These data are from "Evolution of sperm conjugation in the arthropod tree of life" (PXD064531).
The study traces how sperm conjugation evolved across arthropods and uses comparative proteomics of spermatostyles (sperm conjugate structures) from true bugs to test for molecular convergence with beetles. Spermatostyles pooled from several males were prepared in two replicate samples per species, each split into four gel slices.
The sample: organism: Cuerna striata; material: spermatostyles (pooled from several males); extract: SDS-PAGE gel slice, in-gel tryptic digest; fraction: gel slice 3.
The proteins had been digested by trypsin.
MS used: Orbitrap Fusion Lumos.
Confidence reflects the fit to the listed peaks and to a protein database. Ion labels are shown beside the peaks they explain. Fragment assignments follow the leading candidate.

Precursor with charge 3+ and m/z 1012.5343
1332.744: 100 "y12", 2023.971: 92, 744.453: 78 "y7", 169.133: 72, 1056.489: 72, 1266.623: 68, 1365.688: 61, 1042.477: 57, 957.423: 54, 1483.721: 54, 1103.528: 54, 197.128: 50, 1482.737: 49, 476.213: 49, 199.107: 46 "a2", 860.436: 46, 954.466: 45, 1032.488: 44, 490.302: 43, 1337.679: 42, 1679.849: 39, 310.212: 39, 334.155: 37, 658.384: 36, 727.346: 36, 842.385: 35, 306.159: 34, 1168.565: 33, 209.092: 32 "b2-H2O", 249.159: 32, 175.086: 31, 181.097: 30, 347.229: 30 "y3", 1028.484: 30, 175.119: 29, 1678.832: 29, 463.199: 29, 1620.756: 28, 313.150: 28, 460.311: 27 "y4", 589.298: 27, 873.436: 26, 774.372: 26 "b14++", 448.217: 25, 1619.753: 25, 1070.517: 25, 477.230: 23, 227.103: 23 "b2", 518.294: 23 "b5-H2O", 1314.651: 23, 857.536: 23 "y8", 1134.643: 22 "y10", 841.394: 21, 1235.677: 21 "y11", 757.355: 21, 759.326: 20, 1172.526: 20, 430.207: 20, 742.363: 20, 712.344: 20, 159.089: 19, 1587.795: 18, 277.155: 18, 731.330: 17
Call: EPIPVLPTVHYN[-17.0265]M[+15.9949]GGVPTNYIGQVITVK
Probability correct: 0.30
Neutral mass: 3034.581 Da